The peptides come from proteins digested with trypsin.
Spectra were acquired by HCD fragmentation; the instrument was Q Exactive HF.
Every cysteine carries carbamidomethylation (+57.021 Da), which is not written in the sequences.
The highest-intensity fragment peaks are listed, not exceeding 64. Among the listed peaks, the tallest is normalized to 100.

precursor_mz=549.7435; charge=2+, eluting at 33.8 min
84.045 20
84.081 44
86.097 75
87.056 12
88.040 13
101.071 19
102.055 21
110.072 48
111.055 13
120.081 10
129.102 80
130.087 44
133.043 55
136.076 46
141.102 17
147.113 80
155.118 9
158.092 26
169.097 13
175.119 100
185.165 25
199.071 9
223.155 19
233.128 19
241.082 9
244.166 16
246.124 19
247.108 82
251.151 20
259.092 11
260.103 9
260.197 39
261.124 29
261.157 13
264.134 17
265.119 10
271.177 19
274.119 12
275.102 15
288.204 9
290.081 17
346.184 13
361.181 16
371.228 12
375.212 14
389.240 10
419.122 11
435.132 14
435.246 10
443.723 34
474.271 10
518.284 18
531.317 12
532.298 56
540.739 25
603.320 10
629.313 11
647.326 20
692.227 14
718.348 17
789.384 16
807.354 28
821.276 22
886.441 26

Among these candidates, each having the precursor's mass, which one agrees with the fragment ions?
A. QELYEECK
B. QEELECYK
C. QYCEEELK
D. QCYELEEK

QYCEEELK, candidate C.

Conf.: secure
Peak annotations: immonium E-H2O = 84.045 | immonium K-NH3 = 84.081 | immonium L/I = 86.097 | a1 = 101.071 | immonium E = 102.055 | y1-H2O = 129.102 | y1-NH3 = 130.087 | immonium C(cam) = 133.043 | immonium Y = 136.076 | y1 = 147.113 | y2 = 260.197 | a2 = 264.134 | b2-H2O = 274.119 | b2-NH3 = 275.102 | y3-H2O = 371.228 | y3 = 389.240 | int. CEE = 419.122 | b3-NH3 = 435.132 | y4 = 518.284 | precursor-H2O^2 = 540.739 | y5-H2O = 629.313 | y5 = 647.326 | y6 = 807.354 | b6-H2O = 821.276